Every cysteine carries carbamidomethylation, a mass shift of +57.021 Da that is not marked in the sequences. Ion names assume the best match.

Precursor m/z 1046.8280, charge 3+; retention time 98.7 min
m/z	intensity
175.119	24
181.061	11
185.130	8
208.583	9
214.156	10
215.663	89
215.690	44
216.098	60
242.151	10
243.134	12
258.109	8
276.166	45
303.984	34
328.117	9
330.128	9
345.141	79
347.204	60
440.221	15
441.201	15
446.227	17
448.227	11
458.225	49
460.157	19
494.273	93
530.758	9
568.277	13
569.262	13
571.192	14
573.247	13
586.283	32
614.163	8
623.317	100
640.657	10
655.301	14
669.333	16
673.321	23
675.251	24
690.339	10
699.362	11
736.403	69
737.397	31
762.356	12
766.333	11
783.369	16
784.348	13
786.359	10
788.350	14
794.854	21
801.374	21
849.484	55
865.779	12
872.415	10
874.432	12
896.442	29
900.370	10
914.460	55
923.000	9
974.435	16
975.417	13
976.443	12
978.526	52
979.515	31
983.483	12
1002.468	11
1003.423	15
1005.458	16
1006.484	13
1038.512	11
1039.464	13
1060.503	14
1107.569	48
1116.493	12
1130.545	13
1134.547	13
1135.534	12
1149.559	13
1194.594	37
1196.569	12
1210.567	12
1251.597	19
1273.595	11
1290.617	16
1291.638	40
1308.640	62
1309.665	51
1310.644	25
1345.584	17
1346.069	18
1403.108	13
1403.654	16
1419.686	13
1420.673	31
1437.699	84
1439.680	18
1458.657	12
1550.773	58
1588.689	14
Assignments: {"175.119": "y1+", "185.130": "internal AL", "214.156": "internal LQ-CO", "216.098": "b2+", "242.151": "internal LQ", "243.134": "internal EL", "258.109": "internal QE", "276.166": "y2+", "328.117": "b3-NH3+", "345.141": "b3+", "347.204": "y3+", "441.201": "b4-NH3+", "458.225": "b4+", "494.273": "y4+", "568.277": "b5-H2O+", "569.262": "b5-NH3+", "586.283": "b5+", "623.317": "y5+", "655.301": "b6-H2O+", "673.321": "b6+", "736.403": "y6+", "783.369": "b7-H2O+", "784.348": "b7-NH3+", "801.374": "b7+", "849.484": "y7+", "896.442": "b8-H2O+", "914.460": "b8+", "978.526": "y8+", "983.483": "b9-H2O+", "1005.458": "y17++", "1107.569": "y9+", "1194.594": "y10+", "1308.640": "y11+", "1419.686": "y12-H2O+", "1420.673": "y12-NH3+", "1437.699": "y12+", "1550.773": "y13+"}
Top candidate: SQELQSQLSQCNNALENSEELLEFATR
Probability correct: 99%
Formula: C129H208N38O51S
Calculated mass: 3137.4571 Da
Error: +1.6 ppm
Share of listed intensity explained: 57%
Bond coverage: 21 of 26

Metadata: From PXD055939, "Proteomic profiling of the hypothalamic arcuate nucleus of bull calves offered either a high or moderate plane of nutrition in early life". Sample organism: Bos taurus. Experimental condition: material: hypothalamic arcuate nucleus. The digestion used trypsin. Measured on Q Exactive HF (HCD).